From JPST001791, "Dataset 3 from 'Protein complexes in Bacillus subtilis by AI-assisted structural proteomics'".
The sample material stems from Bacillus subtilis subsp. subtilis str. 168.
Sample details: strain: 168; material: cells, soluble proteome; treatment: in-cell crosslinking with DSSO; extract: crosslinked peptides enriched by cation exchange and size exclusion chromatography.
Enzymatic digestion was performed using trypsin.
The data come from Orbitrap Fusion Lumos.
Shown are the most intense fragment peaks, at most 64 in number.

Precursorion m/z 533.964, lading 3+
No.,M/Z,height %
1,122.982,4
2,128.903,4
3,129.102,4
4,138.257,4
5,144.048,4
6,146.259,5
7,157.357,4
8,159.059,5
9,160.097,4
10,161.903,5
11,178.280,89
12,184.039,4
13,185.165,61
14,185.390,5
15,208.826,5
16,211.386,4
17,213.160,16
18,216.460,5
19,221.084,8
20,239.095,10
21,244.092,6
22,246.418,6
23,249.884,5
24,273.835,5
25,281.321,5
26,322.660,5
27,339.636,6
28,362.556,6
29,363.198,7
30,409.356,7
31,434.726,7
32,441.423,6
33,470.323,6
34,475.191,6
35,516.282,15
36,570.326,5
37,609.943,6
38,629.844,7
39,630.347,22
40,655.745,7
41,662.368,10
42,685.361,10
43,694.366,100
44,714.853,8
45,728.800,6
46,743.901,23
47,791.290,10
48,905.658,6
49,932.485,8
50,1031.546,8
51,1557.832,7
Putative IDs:
- LVENIVNAM(+15.99)KPVEK (good, 90%)
Modified residues: oxidation on M9; Elemental formula: C70H122N18O22S; Theoretical neutral mass: 1598.8702 Da; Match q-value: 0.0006; Species: Bacillus subtilis
Interpreted peaks:
932.485: y8+
1031.546: y9+
516.282: y9++
629.844: y11++
694.366: y12++
743.901: y13++
213.160: b2+
129.102: y1-H2O+
662.368: y12-CH4SO++
685.361: y12-H2O++
185.165: a2+
244.092: int EN